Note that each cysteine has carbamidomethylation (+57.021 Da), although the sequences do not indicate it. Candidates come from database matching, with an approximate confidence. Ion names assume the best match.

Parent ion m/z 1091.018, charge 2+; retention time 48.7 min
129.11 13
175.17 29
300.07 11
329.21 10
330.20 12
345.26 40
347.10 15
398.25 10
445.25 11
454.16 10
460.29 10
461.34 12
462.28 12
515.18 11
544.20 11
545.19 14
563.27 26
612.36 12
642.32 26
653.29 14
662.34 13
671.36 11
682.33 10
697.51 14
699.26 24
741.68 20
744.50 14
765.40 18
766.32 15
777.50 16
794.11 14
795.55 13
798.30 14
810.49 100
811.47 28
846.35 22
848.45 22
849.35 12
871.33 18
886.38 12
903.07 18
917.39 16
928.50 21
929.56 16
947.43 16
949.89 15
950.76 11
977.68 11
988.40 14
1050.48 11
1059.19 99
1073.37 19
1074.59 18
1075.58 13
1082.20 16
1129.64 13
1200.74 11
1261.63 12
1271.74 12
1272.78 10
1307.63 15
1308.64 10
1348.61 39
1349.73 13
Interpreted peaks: y1 175.17 | y3 345.26 | y4 460.29 | y8 810.49 | y9 947.43 | y17++ 903.07 | b7 699.26 | b8 846.35 | b9 917.39 | b10 988.40 | b6-H2O 544.20 | b6-NH3 545.19 | b7-NH3 682.33 | a7 671.36 | parent-H2O++ 1082.20 | y8 isotope 811.47
Top candidate: GGFDGQHFAAM[Oxidation]VHPGPVDVAR [very high, 99%]
Chemical formula: C96H141N29O28S; Monoisotopic mass: 2180.0222 Da; Matched intensity: 32%; Bond coverage: 10 of 20; From protein: Peptidase M20 domain-containing protein 2 (MSMEG_1679, A0QT17); Protein positions: 140-160; Protein's organism: Mycolicibacterium smegmatis; Stretches of unproven order: G1-D4, G5-H7, M11-V12, P14-V17, V19-A20

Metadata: Material from Mycolicibacterium smegmatis was analysed. The sample: material: whole cells; medium: Middlebrook 7H9; time: mid-exponential phase (OD600 0.8); genotype: nagA deletion mutant. The proteins underwent trypsin digestion. Instrument | Orbitrap Fusion. Fragment tolerance: 0.5 m/z.